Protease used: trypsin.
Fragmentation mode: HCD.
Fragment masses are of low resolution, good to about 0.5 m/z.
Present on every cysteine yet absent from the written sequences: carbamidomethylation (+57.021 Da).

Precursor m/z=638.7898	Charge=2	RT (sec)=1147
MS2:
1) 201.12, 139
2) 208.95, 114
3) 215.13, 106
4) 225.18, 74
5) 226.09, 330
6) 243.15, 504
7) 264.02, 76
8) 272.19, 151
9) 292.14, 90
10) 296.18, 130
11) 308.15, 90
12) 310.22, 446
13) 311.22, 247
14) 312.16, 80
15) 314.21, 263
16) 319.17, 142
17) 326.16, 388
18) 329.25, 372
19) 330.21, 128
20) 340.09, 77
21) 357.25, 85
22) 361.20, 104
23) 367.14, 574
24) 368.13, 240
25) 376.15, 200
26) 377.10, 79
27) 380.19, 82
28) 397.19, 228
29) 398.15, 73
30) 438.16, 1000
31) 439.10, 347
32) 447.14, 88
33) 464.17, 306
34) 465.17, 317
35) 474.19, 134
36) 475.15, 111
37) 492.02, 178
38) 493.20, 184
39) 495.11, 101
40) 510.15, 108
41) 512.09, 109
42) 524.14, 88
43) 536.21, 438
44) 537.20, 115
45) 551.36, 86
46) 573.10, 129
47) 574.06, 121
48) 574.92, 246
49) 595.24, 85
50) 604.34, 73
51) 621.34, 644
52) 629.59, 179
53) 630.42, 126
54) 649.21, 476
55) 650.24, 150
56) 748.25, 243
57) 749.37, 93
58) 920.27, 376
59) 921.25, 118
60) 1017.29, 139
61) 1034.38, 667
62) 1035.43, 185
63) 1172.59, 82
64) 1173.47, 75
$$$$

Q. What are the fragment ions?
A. 215.13 a2 | 225.18 b2-H2O | 226.09 b2-NH3 | 243.15 b2 | 340.09 b3-NH3 | 376.15 y3 | 512.09 b5-NH3 | 536.21 y4 | 537.20 y4 isotope | 629.59 p-H2O++ | 649.21 y5 | 650.24 y5 isotope | 748.25 y6 | 749.37 y6 isotope | 920.27 y8 | 921.25 y8 isotope | 1034.38 y9 | 1035.43 y9 isotope

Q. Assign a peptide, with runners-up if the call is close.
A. NQNGDVICSNR, 99%

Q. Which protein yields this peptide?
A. Polyketide biosynthesis protein PksE (pksE, O34787), residues 436 to 446.